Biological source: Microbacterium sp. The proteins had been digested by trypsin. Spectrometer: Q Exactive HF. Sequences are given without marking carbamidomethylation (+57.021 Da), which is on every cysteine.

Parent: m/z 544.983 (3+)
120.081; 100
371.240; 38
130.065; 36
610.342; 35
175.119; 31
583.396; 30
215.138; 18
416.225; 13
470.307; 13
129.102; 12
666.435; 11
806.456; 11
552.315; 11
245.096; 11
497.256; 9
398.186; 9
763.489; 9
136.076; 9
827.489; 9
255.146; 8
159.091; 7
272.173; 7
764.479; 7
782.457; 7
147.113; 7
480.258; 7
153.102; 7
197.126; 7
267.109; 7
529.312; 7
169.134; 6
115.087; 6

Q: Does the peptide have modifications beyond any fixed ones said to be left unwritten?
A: Yes - oxidation on M1 and oxidation on M9.

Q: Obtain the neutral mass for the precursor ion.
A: 1631.927 Da, from (m/z − 1.00728) × 3.

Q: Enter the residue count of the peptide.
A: It has 14 residues.

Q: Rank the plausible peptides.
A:
  M[+15.9949]LHVLPVPM[+15.9949]IVVPR | 0.99

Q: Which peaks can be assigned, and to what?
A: y1 = 175.119, y2 = 272.173, y3 = 371.240, y4 = 470.307, y5 = 583.396, y7 = 827.489, b3 = 398.186, b4 = 497.256, b5 = 610.342, b7 = 806.456, y2-NH3 = 255.146, y6-CH4SO = 666.435, y7-CH4SO = 763.489